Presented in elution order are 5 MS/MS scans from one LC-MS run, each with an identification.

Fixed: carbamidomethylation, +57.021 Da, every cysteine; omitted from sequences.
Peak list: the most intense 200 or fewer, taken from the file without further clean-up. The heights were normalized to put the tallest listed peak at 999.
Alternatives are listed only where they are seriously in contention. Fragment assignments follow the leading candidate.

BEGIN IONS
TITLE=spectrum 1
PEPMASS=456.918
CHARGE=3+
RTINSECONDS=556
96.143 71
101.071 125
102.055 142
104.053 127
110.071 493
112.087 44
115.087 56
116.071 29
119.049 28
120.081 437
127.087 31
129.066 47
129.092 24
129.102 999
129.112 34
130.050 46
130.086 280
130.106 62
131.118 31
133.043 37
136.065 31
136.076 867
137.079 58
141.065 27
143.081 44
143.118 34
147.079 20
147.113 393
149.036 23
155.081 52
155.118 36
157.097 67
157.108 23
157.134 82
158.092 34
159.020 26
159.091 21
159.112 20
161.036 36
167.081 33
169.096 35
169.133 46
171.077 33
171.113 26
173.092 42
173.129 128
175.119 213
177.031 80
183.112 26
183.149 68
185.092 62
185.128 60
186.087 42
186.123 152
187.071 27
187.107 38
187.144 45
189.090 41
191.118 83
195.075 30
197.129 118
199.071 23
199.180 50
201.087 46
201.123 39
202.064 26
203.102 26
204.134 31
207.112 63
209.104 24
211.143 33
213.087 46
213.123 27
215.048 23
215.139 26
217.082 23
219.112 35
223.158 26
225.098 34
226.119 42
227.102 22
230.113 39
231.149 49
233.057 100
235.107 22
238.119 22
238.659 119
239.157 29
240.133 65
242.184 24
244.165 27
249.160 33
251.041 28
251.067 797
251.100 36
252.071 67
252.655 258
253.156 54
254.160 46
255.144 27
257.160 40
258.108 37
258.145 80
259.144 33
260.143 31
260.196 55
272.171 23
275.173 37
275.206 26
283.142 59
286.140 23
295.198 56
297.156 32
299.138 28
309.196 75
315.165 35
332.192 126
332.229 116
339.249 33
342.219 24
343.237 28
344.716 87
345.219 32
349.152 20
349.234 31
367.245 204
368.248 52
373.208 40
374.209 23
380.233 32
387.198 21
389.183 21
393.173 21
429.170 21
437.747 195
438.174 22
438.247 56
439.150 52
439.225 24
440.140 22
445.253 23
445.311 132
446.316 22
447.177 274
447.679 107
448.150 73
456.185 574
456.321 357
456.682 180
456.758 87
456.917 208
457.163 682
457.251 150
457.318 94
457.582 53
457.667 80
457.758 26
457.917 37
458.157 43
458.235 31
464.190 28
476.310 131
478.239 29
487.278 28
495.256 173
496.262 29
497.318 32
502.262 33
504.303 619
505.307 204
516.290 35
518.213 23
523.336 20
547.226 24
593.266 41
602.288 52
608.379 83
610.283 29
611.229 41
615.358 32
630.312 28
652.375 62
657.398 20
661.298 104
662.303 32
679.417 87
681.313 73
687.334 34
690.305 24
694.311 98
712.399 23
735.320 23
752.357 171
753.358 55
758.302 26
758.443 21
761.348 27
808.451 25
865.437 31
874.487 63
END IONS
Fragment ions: y1 at 147.113, y2 at 275.173, y3 at 332.192, y4 at 495.256, y5 at 610.283, y6 at 681.313, y7 at 752.357, y8 at 865.437, b3 at 367.245, b4 at 504.303, b4 2+ at 252.655, b5 2+ at 309.196, b6 2+ at 344.716, b7 2+ at 380.233, b8 at 874.487, b8 2+ at 437.747, y1-H2O at 129.102, y1-NH3 at 130.086, y2-H2O at 257.160, y2-NH3 at 258.145, y3-NH3 at 315.165, b3-H2O at 349.234, b3-H2O 2+ at 175.119, b4-NH3 at 487.278, a1 at 129.112, a3 at 339.249, a4 at 476.310, prec 3+ at 456.917, AAD internal at 258.108, YGQ internal at 349.152, Q immonium at 101.071, H immonium at 110.071, R-NH3 immonium at 112.087, Y immonium at 136.076, Y immonium 13C at 137.079, b4 2+ 13C at 253.156, b6 2+ 13C at 345.219, b3 13C at 368.248, b8 2+ 13C at 438.247, prec 3+ 13C at 457.251, prec 3+ 13C2 at 457.582, prec 3+ 13C3 at 457.917, y4 13C at 496.262, b4 13C at 505.307, y7 13C at 753.358
Peptide matches:
* RPLHIAADYGQK - almost certain
PTMs: none | Calculated mass: 1367.7310 Da | Matched intensity: 42% | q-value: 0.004

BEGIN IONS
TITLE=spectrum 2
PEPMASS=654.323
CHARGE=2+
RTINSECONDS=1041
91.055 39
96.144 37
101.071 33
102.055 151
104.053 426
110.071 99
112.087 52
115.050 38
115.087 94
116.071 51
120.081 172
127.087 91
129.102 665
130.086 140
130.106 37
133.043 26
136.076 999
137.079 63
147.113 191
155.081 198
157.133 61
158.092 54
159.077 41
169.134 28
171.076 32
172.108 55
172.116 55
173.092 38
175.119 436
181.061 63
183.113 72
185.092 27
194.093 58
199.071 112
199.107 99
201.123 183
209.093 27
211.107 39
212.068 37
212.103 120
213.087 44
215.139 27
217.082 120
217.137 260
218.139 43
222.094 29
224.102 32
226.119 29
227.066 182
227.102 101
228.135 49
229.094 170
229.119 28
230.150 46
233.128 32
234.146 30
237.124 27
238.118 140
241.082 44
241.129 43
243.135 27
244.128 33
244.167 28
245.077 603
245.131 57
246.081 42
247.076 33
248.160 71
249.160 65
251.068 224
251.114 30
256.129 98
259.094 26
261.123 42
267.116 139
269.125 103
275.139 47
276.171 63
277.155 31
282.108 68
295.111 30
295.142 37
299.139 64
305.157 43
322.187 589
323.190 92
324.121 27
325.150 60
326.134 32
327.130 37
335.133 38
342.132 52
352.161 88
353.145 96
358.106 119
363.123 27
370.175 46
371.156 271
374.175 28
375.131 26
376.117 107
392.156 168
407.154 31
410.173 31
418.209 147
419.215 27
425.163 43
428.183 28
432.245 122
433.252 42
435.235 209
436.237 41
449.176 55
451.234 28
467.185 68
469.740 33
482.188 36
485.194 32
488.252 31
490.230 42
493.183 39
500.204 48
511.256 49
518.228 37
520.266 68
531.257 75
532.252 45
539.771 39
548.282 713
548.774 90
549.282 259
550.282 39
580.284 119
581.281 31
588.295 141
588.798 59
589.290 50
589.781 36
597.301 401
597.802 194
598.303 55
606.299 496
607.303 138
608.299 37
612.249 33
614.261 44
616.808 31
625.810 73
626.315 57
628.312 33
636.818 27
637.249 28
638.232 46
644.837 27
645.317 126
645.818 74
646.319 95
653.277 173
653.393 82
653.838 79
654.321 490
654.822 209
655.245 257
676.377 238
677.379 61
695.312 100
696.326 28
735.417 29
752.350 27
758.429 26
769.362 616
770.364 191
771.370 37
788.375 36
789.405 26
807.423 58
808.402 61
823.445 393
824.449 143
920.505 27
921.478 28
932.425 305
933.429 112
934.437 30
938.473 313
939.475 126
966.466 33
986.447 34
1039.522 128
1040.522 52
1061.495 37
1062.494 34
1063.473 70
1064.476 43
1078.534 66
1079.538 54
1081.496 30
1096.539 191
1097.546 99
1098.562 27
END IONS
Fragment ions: y1 at 175.119, y2 at 322.187, y3 at 451.234, y4 at 548.282, y5 at 676.377, y6 at 823.445, y7 at 938.473, y7 2+ at 469.740, y8 at 1039.522, y8 2+ at 520.266, y9 at 1096.539, y9 2+ at 548.774, y10 2+ at 597.301, y11 2+ at 625.810, b2 at 115.050, b3 at 212.103, b4 at 269.125, b5 at 370.175, b6 at 485.194, y1-NH3 at 158.092, y4-NH3 at 531.257, y8-H2O 2+ at 511.256, y9-H2O at 1078.534, y9-H2O 2+ at 539.771, y10-H2O 2+ at 588.295, y11-H2O 2+ at 616.808, b3-H2O at 194.093, b4-H2O at 251.114, b5-H2O at 352.161, b6-H2O at 467.185, b7-H2O at 614.261, a4 at 241.129, prec-H2O 2+ at 645.317, prec 2+ at 654.321, PGT-H2O internal at 238.118, PGT internal at 256.129, PGTD internal at 371.156, DFKP internal at 488.252, PGTDF internal at 518.228, PGTDFK internal at 646.319, E immonium at 102.055, R-NH3 immonium at 112.087, F immonium at 120.081, y2 13C at 323.190, y4 13C at 549.282, y4 13C2 at 550.282, y10-H2O 2+ 13C at 588.798, y10 2+ 13C at 597.802, y10 2+ 13C2 at 598.303, y11 2+ 13C at 626.315, prec-H2O 2+ 13C at 645.818, prec 2+ 13C at 654.822, y5 13C at 677.379, y6 13C at 824.449, y7 13C at 939.475, y8 13C at 1040.522, y9-H2O 13C at 1079.538, y9 13C at 1097.546
Peptide matches:
* GGPGTDFKPEFR - almost certain
PTMs: none | Calculated mass: 1306.6306 Da | Matched intensity: 39% | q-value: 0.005

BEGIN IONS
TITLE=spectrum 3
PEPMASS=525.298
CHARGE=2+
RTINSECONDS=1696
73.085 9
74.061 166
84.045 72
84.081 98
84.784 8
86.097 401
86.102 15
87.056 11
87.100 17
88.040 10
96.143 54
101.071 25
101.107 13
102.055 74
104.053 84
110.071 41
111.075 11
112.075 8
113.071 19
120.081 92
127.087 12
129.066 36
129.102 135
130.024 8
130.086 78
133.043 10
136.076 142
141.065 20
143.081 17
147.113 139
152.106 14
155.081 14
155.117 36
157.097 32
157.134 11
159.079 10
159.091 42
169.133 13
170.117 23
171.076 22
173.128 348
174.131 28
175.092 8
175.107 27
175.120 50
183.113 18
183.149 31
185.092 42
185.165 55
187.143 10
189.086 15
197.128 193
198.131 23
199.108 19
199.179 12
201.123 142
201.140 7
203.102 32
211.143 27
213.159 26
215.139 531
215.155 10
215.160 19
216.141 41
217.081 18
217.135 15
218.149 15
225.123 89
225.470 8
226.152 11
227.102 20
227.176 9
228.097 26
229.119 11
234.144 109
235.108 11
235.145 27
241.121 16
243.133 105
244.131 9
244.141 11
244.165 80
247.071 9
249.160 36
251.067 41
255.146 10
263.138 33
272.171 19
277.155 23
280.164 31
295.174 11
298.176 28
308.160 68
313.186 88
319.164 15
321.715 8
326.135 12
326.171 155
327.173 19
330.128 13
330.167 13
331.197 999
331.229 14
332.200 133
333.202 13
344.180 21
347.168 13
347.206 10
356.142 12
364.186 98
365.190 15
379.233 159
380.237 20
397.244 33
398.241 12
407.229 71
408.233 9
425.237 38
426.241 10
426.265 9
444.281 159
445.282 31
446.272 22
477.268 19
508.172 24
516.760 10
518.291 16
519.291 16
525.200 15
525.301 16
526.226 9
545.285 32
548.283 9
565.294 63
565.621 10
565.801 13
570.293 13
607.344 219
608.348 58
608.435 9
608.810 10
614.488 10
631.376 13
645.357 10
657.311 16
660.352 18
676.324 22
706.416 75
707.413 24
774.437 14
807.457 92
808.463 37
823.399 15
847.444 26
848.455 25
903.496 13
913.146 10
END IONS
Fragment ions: y1 at 147.113, y2 at 234.144, y3 at 331.197, y4 at 444.281, y5 at 607.344, y6 at 706.416, y7 at 807.457, b2 at 243.133, b3 at 344.180, y1-H2O at 129.102, y1-NH3 at 130.086, y3-H2O at 313.186, b2-H2O at 225.123, b3-H2O at 326.171, b4-H2O at 425.237, a1 at 102.055, a2 at 215.139, PS-CO internal at 157.097, TV-CO internal at 173.128, TV-H2O internal at 183.113, LP-CO internal at 183.149, PS internal at 185.092, TV internal at 201.123, LP internal at 211.143, VY-CO internal at 235.145, YL-CO internal at 249.160, VY internal at 263.138, YL internal at 277.155, LPS-H2O internal at 280.164, LPS internal at 298.176, TVY internal at 364.186, LTVY internal at 477.268, T immonium at 74.061, E-H2O immonium at 84.045, K-NH3 immonium at 84.081, L/I immonium at 86.097, K immonium at 101.107, Y immonium at 136.076, L/I immonium 13C at 87.100, TV-CO internal 13C at 174.131, a2 13C at 216.141, b3-H2O 13C at 327.173, y3 13C at 332.200, y3 13C2 at 333.202, TVY internal 13C at 365.190, b4-H2O 13C at 426.241, y4 13C at 445.282, y5 13C at 608.348, y6 13C at 707.413, y7 13C at 808.463
Peptide matches:
* ELTVYLPSK - almost certain
PTMs: none | Calculated mass: 1048.5805 Da | Matched intensity: 68% | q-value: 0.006

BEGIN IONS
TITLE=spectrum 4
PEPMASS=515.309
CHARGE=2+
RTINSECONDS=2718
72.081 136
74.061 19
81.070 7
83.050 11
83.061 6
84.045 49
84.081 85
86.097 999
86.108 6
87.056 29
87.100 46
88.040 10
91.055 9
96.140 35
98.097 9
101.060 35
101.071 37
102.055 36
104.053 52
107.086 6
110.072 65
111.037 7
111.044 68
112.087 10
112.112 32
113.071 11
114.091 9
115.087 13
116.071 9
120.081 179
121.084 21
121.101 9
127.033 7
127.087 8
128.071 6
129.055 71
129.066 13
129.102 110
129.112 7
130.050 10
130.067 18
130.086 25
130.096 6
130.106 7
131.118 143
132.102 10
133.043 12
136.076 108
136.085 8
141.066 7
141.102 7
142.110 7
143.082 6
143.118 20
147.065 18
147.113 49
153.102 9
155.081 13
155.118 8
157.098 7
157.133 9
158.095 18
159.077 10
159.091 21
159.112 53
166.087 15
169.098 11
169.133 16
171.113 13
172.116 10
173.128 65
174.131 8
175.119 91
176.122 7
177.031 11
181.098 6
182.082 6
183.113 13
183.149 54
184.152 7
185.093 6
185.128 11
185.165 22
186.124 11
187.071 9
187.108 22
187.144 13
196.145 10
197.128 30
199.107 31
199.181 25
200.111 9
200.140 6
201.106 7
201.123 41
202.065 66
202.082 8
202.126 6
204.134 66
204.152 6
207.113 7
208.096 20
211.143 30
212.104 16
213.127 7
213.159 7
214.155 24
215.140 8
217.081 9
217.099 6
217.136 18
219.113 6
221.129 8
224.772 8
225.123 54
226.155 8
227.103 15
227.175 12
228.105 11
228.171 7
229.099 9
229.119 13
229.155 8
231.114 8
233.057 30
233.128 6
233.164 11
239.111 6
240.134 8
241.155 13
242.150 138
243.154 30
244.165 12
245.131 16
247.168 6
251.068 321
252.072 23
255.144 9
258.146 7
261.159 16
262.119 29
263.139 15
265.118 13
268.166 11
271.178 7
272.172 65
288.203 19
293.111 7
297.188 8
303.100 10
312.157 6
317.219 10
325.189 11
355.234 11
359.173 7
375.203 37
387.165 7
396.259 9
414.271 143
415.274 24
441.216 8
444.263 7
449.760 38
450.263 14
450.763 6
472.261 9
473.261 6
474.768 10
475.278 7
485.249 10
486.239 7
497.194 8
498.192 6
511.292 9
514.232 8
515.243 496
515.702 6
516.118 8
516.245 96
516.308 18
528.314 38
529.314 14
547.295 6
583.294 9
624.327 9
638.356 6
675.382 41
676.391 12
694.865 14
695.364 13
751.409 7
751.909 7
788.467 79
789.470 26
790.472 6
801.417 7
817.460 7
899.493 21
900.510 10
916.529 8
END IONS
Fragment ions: y1 at 147.113, y2 at 204.134, y3 at 317.219, y4 at 414.271, y5 at 528.314, y6 at 675.382, y7 at 788.467, y8 at 916.529, b2 at 242.150, b3 at 355.234, y1-H2O at 129.102, y1-NH3 at 130.086, y2-H2O at 186.124, y2-NH3 at 187.108, y4-H2O at 396.259, y5-NH3 at 511.292, y8-NH3 at 899.493, b2-NH3 at 225.123, a2 at 214.155, LG-CO internal at 143.118, LG internal at 171.113, PL-CO internal at 183.149, PL internal at 211.143, NP internal at 212.104, LF-CO internal at 233.164, LF internal at 261.159, FN internal at 262.119, PLG internal at 268.166, NPL internal at 325.189, FNP internal at 359.173, LFN internal at 375.203, Q-NH3 immonium at 84.045, K-NH3 immonium at 84.081, L/I immonium at 86.097, N immonium at 87.056, Q immonium at 101.071, F immonium at 120.081, L/I immonium 13C at 87.100, F immonium 13C at 121.084, PL-CO internal 13C at 184.152, b2 13C at 243.154, y4 13C at 415.274, y5 13C at 529.314, y6 13C at 676.391, y7 13C at 789.470, y7 13C2 at 790.472
Peptide matches:
* IQLFNPLGK - almost certain
PTMs: none | Calculated mass: 1028.6019 Da | Matched intensity: 44% | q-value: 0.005

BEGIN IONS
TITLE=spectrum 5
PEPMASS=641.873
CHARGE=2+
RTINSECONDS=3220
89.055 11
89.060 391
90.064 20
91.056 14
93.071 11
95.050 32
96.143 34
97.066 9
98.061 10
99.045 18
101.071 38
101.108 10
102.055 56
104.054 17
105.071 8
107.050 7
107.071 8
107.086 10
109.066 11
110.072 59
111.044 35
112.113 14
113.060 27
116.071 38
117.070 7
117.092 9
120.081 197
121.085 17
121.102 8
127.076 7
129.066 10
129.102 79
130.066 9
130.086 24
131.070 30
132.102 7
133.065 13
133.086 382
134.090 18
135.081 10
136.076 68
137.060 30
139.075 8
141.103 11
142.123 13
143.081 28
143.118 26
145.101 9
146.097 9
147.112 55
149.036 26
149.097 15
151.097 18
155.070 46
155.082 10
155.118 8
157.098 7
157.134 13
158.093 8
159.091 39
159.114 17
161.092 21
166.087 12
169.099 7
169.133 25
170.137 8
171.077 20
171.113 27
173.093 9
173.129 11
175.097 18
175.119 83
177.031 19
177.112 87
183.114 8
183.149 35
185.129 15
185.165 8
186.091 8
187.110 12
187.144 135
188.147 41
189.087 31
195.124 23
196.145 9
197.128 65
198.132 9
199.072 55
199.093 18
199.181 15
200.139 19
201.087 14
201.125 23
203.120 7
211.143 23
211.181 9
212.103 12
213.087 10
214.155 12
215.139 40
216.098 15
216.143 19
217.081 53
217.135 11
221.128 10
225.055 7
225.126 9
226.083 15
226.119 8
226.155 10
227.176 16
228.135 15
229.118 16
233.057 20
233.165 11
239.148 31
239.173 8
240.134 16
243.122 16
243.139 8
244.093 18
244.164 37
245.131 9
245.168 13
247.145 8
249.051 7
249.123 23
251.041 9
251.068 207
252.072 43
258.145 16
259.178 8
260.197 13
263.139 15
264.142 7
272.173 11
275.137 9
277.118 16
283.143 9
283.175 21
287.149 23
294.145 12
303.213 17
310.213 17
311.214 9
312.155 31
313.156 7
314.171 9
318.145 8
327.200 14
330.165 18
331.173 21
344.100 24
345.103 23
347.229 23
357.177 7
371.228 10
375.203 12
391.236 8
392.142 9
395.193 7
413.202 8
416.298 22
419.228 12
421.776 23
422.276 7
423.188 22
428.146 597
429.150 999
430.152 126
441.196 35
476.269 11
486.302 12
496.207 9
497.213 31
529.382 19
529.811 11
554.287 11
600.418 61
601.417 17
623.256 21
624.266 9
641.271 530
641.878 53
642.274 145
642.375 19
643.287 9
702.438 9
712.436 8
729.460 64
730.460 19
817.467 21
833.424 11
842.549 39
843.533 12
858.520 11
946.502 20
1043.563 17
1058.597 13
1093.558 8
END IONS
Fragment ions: y1 at 175.119, y2 at 303.213, y3 at 416.298, y4 at 529.382, y5 at 600.418, y6 at 729.460, y7 at 842.549, y7 2+ at 421.776, y8 2+ at 486.302, y9 2+ at 529.811, b2 at 225.126, b3 at 312.155, b4 at 441.196, b5 at 554.287, y1-NH3 at 158.093, y6-NH3 at 712.436, b3-H2O at 294.145, b4-H2O at 423.188, a2 at 197.128, a4 at 413.202, Q immonium at 101.071, K immonium at 101.108, E immonium at 102.055, a2 13C at 198.132, b3 13C at 313.156, y7 2+ 13C at 422.276, y5 13C at 601.417, y6 13C at 730.460
Peptide matches:
* (-17.03)-QISELEALLKR - highly likely
PTMs: cyclisation to pyroglutamate on the N-terminus | Calculated mass: 1281.7293 Da | Matched intensity: 10% | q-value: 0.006

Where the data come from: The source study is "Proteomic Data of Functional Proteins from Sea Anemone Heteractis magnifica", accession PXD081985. Proteins of the sea anemone Heteractis magnifica tentacle and column were profiled by integrating transcriptome and shotgun proteomics to catalogue venom and functional protein families. This deposit holds tissue proteome runs; the tissues were compared descriptively. Tissue lysed in urea buffer with protease inhibitors, 10 kDa ultrafiltration, TCEP reduction, iodoacetamide alkylation, acetone precipitation, trypsin digestion, C18 desalting; Easy-nanoLC 1200 with Q Exactive Plus, positive mode, HCD data-dependent acquisition. Sample conditions: organism: Heteractis magnifica; material: tentacle tissue. Peptides were generated by digestion with trypsin. Fragmentation mode: HCD.